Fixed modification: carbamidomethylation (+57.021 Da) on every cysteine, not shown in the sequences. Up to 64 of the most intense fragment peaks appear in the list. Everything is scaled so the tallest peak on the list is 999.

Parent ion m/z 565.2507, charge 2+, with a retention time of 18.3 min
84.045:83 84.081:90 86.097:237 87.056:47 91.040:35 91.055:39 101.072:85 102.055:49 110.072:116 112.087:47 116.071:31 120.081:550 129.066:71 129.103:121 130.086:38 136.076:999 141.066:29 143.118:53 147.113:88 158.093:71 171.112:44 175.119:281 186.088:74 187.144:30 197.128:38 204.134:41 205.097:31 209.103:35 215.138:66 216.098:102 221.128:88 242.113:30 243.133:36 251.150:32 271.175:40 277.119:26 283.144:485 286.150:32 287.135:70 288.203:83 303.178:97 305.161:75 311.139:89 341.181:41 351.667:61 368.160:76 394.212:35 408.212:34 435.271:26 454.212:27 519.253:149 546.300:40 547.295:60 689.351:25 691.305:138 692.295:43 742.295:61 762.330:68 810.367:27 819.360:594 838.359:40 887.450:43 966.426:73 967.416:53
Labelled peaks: {"175.119": "y1+", "303.178": "y2+", "519.253": "y4+", "691.305": "y6+", "762.330": "y7+", "819.360": "y8+", "966.426": "y9+", "311.139": "b2+", "368.160": "b3+", "158.093": "y1-NH3+", "286.150": "y2-NH3+", "283.144": "a2+", "129.066": "internal GA", "186.088": "internal GAG", "205.097": "internal FG", "84.045": "imm(E-H2O)", "101.072": "imm(Q)", "102.055": "imm(E)", "112.087": "imm(R-NH3)", "120.081": "imm(F)", "136.076": "imm(Y)"}
First choice: YFGAGDSEQR
Confidence: 0.99
PTMs: none | Chemical formula: C48H68N14O18 | Calculated monoisotopic mass: 1128.4836 Da | Precursor mass error: +2.9 ppm | Backbone bonds with an ion: 7 of 9 | Neutral mass: 1128.487 Da

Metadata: Digestion was done with trypsin. Peptide fragmentation: HCD.